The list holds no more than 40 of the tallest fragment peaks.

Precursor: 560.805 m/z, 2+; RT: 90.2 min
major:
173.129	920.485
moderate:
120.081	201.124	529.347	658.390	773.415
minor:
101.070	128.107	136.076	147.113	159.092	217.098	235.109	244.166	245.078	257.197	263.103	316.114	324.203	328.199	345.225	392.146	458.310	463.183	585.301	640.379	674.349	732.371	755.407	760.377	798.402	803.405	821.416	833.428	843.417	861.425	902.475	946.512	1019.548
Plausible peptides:
1. TVFDEAIRAV (99%)
Modifications: none; Formula: C50H81N13O16; Calculated mass: 1119.5924 Da; Precursor neutral mass: 1119.595 Da
Peak labels:
Imm-F 120.08
a2 173.13
b2 201.12
internal-FD-CO 235.11
internal-DE 245.08
internal-FD 263.10
internal-DEA 316.11
y3-NH3 328.20
y3 345.23
internal-FDE 392.15
y4 458.31
internal-FDEA 463.18
y5 529.35
y6-H2O 640.38
y6 658.39
y7-H2O 755.41
y7 773.42
y8-H2O 902.48
y8 920.49
y9 1019.55

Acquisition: Organism: Homo sapiens. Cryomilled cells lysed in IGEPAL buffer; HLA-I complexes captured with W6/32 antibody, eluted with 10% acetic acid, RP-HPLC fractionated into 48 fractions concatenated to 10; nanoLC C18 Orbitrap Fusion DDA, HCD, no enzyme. The peptides went into the measurement without being digested by a protease. Recorded on Orbitrap Fusion.